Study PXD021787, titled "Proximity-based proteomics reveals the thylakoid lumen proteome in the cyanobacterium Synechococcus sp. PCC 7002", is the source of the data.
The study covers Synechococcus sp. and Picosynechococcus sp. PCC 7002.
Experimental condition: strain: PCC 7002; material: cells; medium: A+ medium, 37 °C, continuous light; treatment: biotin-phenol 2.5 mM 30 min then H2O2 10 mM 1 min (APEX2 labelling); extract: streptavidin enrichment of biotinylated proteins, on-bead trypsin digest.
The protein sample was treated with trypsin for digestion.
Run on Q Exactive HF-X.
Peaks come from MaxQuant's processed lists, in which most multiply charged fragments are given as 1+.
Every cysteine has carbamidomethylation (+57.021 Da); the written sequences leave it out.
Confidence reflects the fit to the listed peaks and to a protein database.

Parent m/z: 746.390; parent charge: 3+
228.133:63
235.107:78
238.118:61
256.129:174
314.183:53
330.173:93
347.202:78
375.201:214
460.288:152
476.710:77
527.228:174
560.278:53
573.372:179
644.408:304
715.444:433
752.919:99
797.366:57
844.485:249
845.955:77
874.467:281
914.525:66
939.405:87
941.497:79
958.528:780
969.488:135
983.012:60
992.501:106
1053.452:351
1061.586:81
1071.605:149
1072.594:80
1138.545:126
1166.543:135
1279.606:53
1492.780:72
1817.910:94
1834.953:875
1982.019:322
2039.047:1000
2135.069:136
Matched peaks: {"y3": 347.202, "y4": 460.288, "y5": 573.372, "y6": 644.408, "y7": 715.444, "y8": 844.485, "y9": 958.528, "y10": 1071.605, "y16++": 845.955, "y17++": 874.467, "y18": 1834.953, "y19": 1982.019, "y20": 2039.047, "b3": 256.129, "b10": 939.405, "b11": 1053.452, "b12": 1166.543, "b13": 1279.606, "y3-NH3": 330.173, "y9-NH3": 941.497, "y18-NH3": 1817.910, "y19-NH3++": 983.012, "b3-H2O": 238.118, "a3": 228.133, "a12": 1138.545, "internal FS": 235.107}
Match: TPGFSGADLANLINEAAILTAR, carrying a sodium ion in place of a proton (+21.982 Da) at an undetermined site
Conf.: good, 90%
From protein: ATP-dependent zinc metalloprotease FtsH (ftsH, A0A2P7EDM7) | Location: 337-358 | Measured neutral mass: 2236.148 Da